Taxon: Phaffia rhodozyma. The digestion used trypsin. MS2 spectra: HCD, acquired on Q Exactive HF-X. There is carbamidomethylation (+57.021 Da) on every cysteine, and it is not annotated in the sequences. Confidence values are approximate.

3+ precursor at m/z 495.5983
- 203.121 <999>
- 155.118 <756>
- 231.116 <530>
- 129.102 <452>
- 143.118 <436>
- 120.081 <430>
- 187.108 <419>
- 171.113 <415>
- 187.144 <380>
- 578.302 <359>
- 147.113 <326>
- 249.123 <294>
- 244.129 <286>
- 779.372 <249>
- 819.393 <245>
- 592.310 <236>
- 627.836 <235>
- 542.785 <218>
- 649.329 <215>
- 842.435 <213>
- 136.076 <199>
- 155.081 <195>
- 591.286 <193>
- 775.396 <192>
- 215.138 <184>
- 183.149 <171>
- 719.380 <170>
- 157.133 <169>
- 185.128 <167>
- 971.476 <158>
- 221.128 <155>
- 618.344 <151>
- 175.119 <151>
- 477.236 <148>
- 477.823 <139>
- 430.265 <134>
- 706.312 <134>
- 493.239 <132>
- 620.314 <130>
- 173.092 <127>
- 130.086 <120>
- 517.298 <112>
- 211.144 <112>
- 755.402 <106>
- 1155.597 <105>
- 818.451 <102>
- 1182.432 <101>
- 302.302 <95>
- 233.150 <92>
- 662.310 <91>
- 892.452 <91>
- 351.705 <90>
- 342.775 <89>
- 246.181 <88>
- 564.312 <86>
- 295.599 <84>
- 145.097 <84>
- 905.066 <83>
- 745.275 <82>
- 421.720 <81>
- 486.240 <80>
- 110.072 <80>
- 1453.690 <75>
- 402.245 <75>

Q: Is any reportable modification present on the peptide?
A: None.

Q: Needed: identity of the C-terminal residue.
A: It is lysine (K).

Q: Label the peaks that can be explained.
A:
  203.12 a2
  231.12 b2
  129.10 y1-H2O
  578.30 y11^2
  147.11 y1
  627.84 y12^2
  542.79 y10^2
  842.44 y8
  971.48 y9
  618.34 y6
  477.24 y9-H2O^2
  430.27 y4
  130.09 y1-NH3
  517.30 y5
  755.40 y7
  1155.60 y11
  246.18 y2
  421.72 y8^2
  486.24 y9^2
  110.07 imm H

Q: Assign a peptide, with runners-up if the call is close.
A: VMVALESHTSPSVK
Confidence in the match: very strong

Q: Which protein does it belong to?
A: Fatty acid synthase complex subunit beta (A0A0F7SU12), residues 836 to 849.